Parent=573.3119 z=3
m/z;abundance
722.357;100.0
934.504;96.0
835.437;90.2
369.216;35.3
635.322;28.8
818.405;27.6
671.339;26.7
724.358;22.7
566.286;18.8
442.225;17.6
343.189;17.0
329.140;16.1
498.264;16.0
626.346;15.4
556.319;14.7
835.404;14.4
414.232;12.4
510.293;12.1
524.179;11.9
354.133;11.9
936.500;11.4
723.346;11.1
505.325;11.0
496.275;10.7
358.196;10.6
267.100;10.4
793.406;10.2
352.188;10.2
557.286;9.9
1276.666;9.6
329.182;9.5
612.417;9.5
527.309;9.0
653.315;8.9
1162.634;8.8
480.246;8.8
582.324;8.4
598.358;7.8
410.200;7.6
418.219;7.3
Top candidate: [+57.0215]-TALVDNIVISHEPPR 0.70
Assigned peaks: 369.216: y3; 498.264: y4; 635.322: y5; 722.357: y6; 835.437: y7; 418.219: y7^2; 934.504: y8; 1276.666: y11; 343.189: b3; 557.286: b5; 671.339: b6; 480.246: y4-18; 818.405: y7-17; 653.315: b6-18; 442.225: internal LVDN

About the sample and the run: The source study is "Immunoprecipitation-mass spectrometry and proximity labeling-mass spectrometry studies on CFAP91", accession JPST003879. The origin of the sample is Mus musculus. The study asks which proteins interact with or lie close to the radial spoke 3 protein CFAP91 in mouse testis and sperm. Testis lysates from wild-type mice and from Cfap91 knockout mice rescued with a CFAP91-BioID2-3xFLAG transgene were immunoprecipitated with anti-FLAG. Sperm from the same genotypes were biotin-labelled and streptavidin pull-downs were analysed by LC-MS/MS. Experimental condition: method: nanoLC-MS/MS, timsTOF Pro. Digestion was done with trypsin.